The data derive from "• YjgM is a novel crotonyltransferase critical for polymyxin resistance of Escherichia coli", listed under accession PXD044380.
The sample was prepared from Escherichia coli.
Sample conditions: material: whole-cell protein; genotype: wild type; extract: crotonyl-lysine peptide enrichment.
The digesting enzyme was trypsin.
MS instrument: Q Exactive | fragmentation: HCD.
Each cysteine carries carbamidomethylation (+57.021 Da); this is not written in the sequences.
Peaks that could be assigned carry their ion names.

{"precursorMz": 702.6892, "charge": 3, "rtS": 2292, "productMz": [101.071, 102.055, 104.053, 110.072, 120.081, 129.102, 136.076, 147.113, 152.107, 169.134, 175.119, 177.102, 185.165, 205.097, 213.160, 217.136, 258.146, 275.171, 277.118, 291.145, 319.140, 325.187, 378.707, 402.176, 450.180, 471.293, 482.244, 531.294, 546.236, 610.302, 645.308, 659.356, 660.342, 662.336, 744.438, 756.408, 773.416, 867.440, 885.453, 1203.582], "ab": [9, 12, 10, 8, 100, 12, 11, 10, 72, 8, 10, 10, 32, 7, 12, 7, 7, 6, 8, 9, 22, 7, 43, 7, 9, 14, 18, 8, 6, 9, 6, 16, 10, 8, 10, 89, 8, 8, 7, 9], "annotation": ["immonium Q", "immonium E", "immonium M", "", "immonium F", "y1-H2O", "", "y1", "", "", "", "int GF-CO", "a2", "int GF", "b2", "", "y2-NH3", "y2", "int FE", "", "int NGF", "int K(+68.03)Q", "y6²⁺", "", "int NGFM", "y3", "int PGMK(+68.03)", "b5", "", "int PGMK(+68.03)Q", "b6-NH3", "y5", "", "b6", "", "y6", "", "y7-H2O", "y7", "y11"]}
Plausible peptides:
1) VINGFMIQGGGFEPGMK(+68.03)QK (0.99)
Formula: C95H148N24O26S2
Mass error: +0.9 ppm
Explained intensity: 75%
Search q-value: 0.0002
Taxon: Escherichia coli
Measured neutral mass: 2105.046 Da
Order not fixed by the main ion series: V1-I2, N3-F5, I7-Q8, G9-F12, G15-M16